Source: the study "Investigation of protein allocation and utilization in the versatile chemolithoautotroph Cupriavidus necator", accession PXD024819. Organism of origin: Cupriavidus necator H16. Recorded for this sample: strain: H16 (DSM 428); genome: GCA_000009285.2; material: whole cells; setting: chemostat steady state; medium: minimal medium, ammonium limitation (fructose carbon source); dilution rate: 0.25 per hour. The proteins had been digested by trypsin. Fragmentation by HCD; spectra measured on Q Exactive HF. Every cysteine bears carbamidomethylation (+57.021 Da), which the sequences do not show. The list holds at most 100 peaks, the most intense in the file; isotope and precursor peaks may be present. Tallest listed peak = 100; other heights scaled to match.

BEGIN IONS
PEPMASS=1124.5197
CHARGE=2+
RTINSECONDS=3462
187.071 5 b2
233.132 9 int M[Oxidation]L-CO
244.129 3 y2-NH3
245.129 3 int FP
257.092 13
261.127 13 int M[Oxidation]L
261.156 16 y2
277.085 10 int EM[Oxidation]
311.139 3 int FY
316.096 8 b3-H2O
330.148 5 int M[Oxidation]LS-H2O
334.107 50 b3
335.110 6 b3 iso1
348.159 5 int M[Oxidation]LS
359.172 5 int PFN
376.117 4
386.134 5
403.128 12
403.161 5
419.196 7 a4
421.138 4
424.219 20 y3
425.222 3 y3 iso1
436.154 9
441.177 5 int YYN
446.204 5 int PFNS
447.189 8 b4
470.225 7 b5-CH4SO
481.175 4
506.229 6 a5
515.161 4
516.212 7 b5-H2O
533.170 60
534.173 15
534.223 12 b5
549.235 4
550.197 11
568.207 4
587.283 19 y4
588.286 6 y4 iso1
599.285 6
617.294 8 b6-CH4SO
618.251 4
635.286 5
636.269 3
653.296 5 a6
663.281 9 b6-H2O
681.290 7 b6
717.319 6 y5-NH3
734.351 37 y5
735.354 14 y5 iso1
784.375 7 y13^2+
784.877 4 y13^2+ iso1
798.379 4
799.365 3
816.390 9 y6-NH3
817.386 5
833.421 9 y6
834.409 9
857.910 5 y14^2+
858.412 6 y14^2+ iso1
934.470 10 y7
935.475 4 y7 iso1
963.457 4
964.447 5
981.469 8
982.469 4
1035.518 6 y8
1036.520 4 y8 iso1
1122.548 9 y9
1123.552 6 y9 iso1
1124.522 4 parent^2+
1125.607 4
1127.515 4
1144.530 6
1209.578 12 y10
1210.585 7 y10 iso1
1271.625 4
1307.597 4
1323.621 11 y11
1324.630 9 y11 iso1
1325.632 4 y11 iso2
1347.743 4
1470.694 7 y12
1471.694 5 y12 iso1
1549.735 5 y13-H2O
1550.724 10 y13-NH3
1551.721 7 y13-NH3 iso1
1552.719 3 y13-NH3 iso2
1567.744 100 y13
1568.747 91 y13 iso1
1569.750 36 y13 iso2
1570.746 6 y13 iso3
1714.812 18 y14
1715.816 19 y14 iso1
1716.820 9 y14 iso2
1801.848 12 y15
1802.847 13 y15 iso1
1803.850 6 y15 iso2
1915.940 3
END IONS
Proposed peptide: GEM[Oxidation]LSFPFNSSTTVFYYNK, probability 99%
Precursor error: +2.4 ppm | Share of listed intensity explained: 77% | Taxon: Cupriavidus necator | Precursor neutral mass: 2247.025 Da | Residues whose order the peaks leave open: G1-E2, N18-K19